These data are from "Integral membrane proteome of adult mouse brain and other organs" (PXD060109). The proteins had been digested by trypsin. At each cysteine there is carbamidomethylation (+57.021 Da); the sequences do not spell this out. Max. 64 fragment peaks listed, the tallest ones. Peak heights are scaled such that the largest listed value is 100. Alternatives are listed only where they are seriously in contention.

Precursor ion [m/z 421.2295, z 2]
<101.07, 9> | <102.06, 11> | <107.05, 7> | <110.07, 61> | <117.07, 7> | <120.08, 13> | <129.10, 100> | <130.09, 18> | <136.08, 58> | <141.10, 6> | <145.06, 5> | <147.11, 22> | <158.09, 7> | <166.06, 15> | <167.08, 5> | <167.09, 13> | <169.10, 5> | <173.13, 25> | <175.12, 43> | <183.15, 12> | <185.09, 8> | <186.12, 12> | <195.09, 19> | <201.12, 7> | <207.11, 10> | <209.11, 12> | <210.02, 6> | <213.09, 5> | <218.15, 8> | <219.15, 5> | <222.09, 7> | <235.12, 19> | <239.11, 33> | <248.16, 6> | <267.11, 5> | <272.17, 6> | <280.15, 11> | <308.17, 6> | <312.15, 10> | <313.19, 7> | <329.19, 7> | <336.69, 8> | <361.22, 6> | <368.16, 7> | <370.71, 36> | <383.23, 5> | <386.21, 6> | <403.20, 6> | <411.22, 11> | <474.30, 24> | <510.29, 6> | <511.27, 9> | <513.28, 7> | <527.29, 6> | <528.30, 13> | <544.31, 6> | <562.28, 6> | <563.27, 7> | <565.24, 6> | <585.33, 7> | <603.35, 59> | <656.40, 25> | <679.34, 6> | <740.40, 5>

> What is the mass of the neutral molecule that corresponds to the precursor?
840.444 Da [(m/z − 1.00728) × 2].

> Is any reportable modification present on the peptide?
Negative.

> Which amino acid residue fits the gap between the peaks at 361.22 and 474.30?
With a residue mass of 113.08, leucine or isoleucine (L/I) matches the gap of 113.08.

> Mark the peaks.
102.06 imm(E) | 110.07 imm(H) | 158.09 y1-NH3+ | 175.12 y1+ | 239.11 b2+ | 361.22 y3+ | 368.16 b3+ | 370.71 y6++ | 474.30 y4+ | 585.33 y5-H2O+ | 603.35 y5+ | 740.40 y6+

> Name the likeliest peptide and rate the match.
THEISVR
Estimated confidence: high, 99%

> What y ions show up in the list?
y1, y3, y4, y5 and y6.

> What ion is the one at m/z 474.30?
m/z 474.30 is y4+: the last 4 residues (ISVR), charge 1+.

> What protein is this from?
Adenylate cyclase type 3 (Adcy3, Q8VHH7), residues 35 to 41.